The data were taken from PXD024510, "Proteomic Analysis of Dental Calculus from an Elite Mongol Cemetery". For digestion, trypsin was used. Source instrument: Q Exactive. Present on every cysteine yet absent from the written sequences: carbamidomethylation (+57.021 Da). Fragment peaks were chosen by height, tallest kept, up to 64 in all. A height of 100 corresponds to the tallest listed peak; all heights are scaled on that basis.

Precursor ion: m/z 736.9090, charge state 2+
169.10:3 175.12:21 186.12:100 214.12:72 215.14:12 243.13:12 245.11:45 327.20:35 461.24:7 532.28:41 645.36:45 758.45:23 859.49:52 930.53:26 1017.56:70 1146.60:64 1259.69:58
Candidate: NVLESATLLANTAR
Estimated confidence: 0.99
Other candidates: n/a
Modified residues: none
Chemical formula: C62H109N19O22
Calculated monoisotopic mass: 1471.7995 Da
Error: +2.7 ppm
Share of listed intensity explained: 93%
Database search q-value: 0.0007
Neutral mass: 1471.803 Da
Explained peaks: {"186.12": "a2", "214.12": "b2", "1017.56": "y10", "1146.60": "y11", "1259.69": "y12", "859.49": "y8", "645.36": "y6", "532.28": "y5", "327.20": "b3", "930.53": "y9", "758.45": "y7", "175.12": "y1", "215.14": "int TL", "243.13": "int LE", "461.24": "y4"}